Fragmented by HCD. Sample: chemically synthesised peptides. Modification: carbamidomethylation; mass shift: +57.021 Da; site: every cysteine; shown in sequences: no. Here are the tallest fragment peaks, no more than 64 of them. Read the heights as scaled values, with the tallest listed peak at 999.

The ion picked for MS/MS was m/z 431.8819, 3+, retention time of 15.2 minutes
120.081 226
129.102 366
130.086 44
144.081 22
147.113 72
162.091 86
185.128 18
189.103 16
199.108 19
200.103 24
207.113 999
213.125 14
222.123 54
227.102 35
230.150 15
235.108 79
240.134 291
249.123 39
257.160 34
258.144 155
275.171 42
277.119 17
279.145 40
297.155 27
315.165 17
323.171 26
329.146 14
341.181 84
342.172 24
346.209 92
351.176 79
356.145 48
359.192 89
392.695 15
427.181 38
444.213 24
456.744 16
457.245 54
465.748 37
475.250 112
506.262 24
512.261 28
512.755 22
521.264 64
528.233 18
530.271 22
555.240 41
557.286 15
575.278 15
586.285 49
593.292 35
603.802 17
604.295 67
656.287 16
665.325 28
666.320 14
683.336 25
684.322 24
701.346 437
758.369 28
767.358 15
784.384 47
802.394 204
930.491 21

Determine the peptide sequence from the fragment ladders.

The precursor ion (m/z 431.8819, charge 3+) has a neutral mass of 1292.624 Da.

y ladder, starting at 19.018 for water plus a proton, read from the C-terminus:
y1 147.113: +128.095 = K
y2 275.171: +128.058 = Q
y3 346.209: +71.038 = A
y4 475.250: +129.041 = E
y5 604.295: +129.045 = E
y6 701.346: +97.051 = P
y7 802.394: +101.048 = T
y8 930.491: +128.097 = K
Delta mass, final y ion to intact peptide (MH+): 363.14 = a gap, left open

b series, N-terminal end first, starting from the mass of a proton (1.007):
b2 235.108: +234.101 = a mass that would fit A + Y, or F + S, or H + P
b? 593.292: +358.184 = a gap, left open

b 235.108 plus y 930.491 differs from the neutral mass plus two protons by 129.04 = E

That gives {234.101}EKTPEEAQK; these steps do not settle the rest.

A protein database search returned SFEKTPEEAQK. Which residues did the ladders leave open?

SF weighs 234.100, for the gap of 234.101.
Total: 1292.625 Da calculated, 1292.624 Da from the precursor.

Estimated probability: 99%
Peaks accounted for:
* 147.113 = y1
* 275.171 = y2
* 346.209 = y3
* 475.250 = y4
* 604.295 = y5
* 701.346 = y6
* 351.176 = y6^2
* 802.394 = y7
* 930.491 = y8
* 465.748 = y8^2
* 530.271 = y9^2
* 603.802 = y10^2
* 235.108 = b2
* 593.292 = b5
* 129.102 = y1-H2O
* 130.086 = y1-NH3
* 257.160 = y2-H2O
* 258.144 = y2-NH3
* 457.245 = y4-H2O
* 586.285 = y5-H2O
* 683.336 = y6-H2O
* 684.322 = y6-NH3
* 342.172 = y6-H2O^2
* 784.384 = y7-H2O
* 392.695 = y7-H2O^2
* 456.744 = y8-H2O^2
* 521.264 = y9-H2O^2
* 575.278 = b5-H2O
* 207.113 = a2
* 199.108 = internal-TP
* 200.103 = internal-AQ
* 227.102 = internal-PE
* 230.150 = internal-KT
* 249.123 = internal-FE-CO
* 277.119 = internal-FE
* 329.146 = internal-EAQ
* 341.181 = internal-EKT-H2O
* 356.145 = internal-PEE
* 359.192 = internal-EKT
* 427.181 = internal-PEEA
* 506.262 = internal-FEKT
* 555.240 = internal-PEEAQ
* 120.081 = immonium F